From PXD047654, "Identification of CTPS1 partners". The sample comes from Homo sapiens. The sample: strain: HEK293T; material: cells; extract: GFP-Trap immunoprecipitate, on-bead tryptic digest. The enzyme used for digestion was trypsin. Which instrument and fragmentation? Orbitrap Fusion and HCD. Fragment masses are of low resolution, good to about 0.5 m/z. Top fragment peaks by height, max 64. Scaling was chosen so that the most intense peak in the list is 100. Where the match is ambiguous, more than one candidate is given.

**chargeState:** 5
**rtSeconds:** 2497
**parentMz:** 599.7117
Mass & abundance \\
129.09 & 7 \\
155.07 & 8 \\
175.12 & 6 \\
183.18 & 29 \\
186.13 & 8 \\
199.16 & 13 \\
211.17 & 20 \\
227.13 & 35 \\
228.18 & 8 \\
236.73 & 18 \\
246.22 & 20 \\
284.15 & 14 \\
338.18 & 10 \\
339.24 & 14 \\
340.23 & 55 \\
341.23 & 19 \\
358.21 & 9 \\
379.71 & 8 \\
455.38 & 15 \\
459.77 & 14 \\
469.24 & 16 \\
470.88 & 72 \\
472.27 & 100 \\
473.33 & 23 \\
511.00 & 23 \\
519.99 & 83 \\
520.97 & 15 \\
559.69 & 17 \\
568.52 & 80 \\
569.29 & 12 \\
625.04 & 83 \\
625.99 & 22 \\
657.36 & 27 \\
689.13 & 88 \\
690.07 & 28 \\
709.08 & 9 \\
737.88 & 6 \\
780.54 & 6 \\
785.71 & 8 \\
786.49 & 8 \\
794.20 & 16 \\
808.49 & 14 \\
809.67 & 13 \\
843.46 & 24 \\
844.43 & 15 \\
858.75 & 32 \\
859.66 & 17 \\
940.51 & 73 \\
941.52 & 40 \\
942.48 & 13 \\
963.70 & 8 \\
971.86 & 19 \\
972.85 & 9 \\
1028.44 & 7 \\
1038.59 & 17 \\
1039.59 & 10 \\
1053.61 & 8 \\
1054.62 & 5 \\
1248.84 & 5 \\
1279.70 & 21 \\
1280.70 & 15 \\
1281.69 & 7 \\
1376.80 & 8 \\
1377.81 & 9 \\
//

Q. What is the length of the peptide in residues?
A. Residues: 27.

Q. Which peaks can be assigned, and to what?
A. 175.12 = y1+ +R, 246.22 = y2+ +A, 472.27 = y4+ +PE, 657.36 = y6+ +GQ, 843.46 = y8+ +GE, 940.51 = y9+ +P, 470.88 = y9++, 1053.61 = y10+ +L, 1279.70 = y12+ +PE, 808.49 = b7+, 1038.59 = b9+ +TE, 519.99 = b9++, 568.52 = b10++ +P, 1248.84 = b11+ +I, 625.04 = b11++, 1376.80 = b12+ +Q, 689.13 = b12++, 737.88 = b13++ +P, 794.20 = b14++ +L, 858.75 = b15++ +E, 971.86 = b17++ +PE, 1028.44 = b18++ +L, 358.21 = y3-NH3+, 780.54 = a7+, 455.38 = b8++ or y4-NH3+, 473.33 = y4+ isotope, 844.43 = y8+ isotope, 941.52 = y9+ isotope, 1039.59 = b9+ isotope, 1054.62 = y10+ isotope, 1280.70 = y12+ isotope

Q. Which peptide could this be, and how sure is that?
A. KERGHTVTEPIQPLEPELPGEGQPEAR [99%]

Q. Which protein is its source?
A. DNA-directed RNA polymerase I subunit RPA34 (POLR1G, O15446), residues 428 to 454.